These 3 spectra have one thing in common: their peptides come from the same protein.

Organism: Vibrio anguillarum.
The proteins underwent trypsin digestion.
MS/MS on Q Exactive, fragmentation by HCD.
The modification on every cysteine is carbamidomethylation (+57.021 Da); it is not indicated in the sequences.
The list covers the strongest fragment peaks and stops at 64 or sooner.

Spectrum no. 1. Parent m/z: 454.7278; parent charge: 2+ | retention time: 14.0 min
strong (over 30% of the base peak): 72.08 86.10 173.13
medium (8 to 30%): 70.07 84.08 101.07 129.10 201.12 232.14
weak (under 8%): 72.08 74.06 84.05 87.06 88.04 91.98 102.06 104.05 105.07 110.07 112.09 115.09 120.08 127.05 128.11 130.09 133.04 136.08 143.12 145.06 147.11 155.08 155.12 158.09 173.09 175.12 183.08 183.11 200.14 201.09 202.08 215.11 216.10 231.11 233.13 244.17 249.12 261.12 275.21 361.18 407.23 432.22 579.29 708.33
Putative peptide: TVEFAEGR
Confidence: 0.99
Alternative assignments: none
Labelled peaks:
173.13 a2
72.08 imm. V
201.12 b2
232.14 y2
84.05 imm. E-H2O
120.08 imm. F
579.29 y5
708.33 y6
102.06 imm. E
432.22 y4
175.12 y1
74.06 a1
201.09 internal-AE
361.18 y3
173.09 internal-AE-CO
158.09 y1-NH3
112.09 imm. R-NH3
183.11 b2-H2O
183.08 internal-AE-H2O
215.11 y2-NH3

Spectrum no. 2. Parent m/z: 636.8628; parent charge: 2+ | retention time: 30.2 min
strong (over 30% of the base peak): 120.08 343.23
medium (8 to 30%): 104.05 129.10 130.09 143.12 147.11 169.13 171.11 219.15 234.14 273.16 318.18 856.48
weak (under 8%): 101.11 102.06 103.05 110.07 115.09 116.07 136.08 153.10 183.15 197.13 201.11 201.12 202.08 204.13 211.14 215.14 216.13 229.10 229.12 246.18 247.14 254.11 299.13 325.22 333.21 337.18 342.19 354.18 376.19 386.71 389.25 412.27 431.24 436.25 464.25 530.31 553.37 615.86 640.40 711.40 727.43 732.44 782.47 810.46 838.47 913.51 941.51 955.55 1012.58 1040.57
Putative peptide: GLFVESSPIPVK
Confidence: 0.99
Alternative assignments: none
Labelled peaks:
120.08 imm. F
343.23 y3
147.11 y1
219.15 internal-FV-CO
143.12 a2
129.10 y1-H2O
318.18 b3
130.09 y1-NH3
856.48 y8
171.11 b2
169.13 internal-PV-CO
197.13 internal-PV
727.43 y7
247.14 internal-FV
553.37 y5
955.55 y9
640.40 y6
183.15 internal-PI-CO
246.18 y2
211.14 internal-PI
229.12 internal-VE
153.10 b2-H2O
325.22 y3-H2O
376.19 internal-FVE
838.47 y8-H2O
201.12 internal-VE-CO
102.06 imm. E
101.11 imm. K

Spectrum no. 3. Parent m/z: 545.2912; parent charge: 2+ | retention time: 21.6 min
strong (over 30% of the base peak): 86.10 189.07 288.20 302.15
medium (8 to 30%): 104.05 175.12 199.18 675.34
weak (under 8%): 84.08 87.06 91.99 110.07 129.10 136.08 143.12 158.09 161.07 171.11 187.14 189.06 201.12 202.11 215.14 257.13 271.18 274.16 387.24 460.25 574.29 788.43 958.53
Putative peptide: MGLITNGDLR
Confidence: 0.99
Alternative assignments: none
Labelled peaks:
86.10 imm. L/I
189.07 b2
288.20 y2
302.15 b3
104.05 imm. M
675.34 y6
175.12 y1
788.43 y7
574.29 y5
161.07 a2
274.16 a3
460.25 y4
143.12 internal-GL-CO
215.14 internal-IT
87.06 imm. N
958.53 y9
171.11 internal-GL
158.09 y1-NH3
271.18 y2-NH3
187.14 internal-IT-CO

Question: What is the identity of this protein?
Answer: 4-hydroxy-tetrahydrodipicolinate synthase (dapA, A0AAW4BAA5).

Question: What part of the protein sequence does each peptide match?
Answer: TVEFAEGR (63-70), GLFVESSPIPVK (242-253), MGLITNGDLR (259-268).

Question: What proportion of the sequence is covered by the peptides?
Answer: In residues: 30 of 292, or 10%.